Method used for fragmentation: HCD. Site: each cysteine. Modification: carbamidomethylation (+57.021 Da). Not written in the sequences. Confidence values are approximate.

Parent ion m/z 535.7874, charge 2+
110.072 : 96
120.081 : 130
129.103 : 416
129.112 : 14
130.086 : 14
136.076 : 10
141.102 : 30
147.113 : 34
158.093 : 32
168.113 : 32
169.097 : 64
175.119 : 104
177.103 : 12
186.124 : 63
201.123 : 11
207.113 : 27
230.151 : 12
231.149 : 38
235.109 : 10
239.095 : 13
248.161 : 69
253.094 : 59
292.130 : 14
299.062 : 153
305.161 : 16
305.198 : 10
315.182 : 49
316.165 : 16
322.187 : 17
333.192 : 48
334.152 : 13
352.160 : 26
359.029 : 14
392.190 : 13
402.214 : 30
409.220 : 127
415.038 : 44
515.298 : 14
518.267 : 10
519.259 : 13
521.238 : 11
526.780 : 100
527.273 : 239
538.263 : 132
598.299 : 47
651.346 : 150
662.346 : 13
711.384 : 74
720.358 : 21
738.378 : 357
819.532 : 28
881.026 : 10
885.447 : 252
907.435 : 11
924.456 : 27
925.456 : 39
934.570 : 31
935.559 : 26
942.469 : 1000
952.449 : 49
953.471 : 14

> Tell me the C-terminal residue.
Arginine (R).

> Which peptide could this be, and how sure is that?
KGFSLESFR (very strong, 99%)

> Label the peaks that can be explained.
* 942.47 = y8
* 738.38 = y6
* 885.45 = y7
* 527.27 = parent-NH3(2+)
* 651.35 = y5
* 538.26 = y4
* 120.08 = imm. F
* 409.22 = y3
* 175.12 = y1
* 526.78 = parent-H2O(2+)
* 169.10 = b2-NH3
* 186.12 = b2
* 315.18 = b3-H2O
* 333.19 = b3
* 168.11 = b2-H2O
* 158.09 = y1-NH3
* 402.21 = b4-H2O
* 924.46 = y8-H2O
* 207.11 = int. FS-CO
* 322.19 = y2
* 305.16 = y2-NH3
* 316.17 = b3-NH3
* 515.30 = b5-H2O
* 292.13 = int. GFS
* 129.11 = imm. R
* 662.35 = b6
* 392.19 = y3-NH3
* 201.12 = int. SL
* 521.24 = y4-NH3
* 235.11 = int. FS
* 305.20 = a3

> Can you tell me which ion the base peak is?
The annotation at m/z 942.469 is y8, which stands for the last 8 residues (GFSLESFR), charge 1+.

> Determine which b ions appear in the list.
b2, b3 and b6.

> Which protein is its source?
Kinetochore-associated protein DSN1 homolog (DSN1, Q9H410), residues 157 to 165.